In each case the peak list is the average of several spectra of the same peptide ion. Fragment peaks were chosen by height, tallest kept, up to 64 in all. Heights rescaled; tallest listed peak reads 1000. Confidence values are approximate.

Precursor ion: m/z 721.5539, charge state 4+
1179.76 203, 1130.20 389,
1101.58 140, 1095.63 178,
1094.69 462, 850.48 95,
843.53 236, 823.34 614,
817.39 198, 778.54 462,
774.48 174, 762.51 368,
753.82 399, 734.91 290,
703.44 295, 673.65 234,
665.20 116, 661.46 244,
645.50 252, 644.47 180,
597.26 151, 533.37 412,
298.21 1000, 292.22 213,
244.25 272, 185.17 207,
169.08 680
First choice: ETPAEPADSDWESHDDSDHTQSGITR - 0.90
Chemical formula: C117H171N35O51 | Calculated monoisotopic mass: 2882.1863 Da | Matched intensity: 41% | Cleavages seen: 8 of 25 | Order taken from the database: E1-P6, D8-E12, H14-D16, S17-H19, S22-R26
Labelled peaks: 533.37 = y5; 597.26 = a6; 644.47 = y6-17; 661.46 = y6; 734.91 = y13^2; 753.82 = y20^3; 762.51 = y7; 778.54 = y14^2; 1094.69 = y19^2; 1101.58 = y10; 1130.20 = y20^2

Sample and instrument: The sample was sourced from Zea mays. For these spectra the fragmentation method was HCD. Low-resolution MS/MS; allow 0.5 m/z on fragment masses.